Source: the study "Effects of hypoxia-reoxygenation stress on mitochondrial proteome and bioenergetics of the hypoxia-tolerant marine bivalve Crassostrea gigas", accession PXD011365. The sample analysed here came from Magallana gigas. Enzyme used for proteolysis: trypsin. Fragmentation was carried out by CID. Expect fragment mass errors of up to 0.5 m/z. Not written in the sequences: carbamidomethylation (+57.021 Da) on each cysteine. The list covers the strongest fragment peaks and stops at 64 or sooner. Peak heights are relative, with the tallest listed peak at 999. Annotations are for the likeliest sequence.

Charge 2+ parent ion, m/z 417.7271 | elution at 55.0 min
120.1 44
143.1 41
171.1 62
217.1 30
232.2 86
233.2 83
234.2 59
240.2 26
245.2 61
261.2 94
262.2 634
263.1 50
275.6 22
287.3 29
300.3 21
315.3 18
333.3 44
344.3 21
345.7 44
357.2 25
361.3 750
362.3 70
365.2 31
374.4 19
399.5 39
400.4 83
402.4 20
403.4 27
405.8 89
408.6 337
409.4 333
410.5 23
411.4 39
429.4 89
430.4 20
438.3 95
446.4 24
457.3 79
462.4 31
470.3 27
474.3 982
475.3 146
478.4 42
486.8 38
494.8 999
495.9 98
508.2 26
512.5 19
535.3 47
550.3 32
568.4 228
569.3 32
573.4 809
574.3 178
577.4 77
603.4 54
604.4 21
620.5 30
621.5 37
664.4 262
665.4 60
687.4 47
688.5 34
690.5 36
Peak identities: 232.2 -> y2 +GR, 474.3 -> y4 +IE, 573.4 -> y5 +V, 687.4 -> y6 +N, 262.2 -> b2 +FN, 603.4 -> b5 +VIE, 245.2 -> b2-NH3, 333.3 -> a3, 446.4 -> a4, 361.3 -> y3 or b3, 408.6 -> precursor-H2O++, 475.3 -> y4 isotope, 574.3 -> y5 isotope, 604.4 -> b5 isotope
Potential peptides:
* FNVIEGR	95%
Chemical formula: C37H59N11O11 | Theoretical neutral mass: 833.4396 Da | Error: +0.1 ppm | Share of listed intensity explained: 52% | Precursor neutral mass: 833.440 Da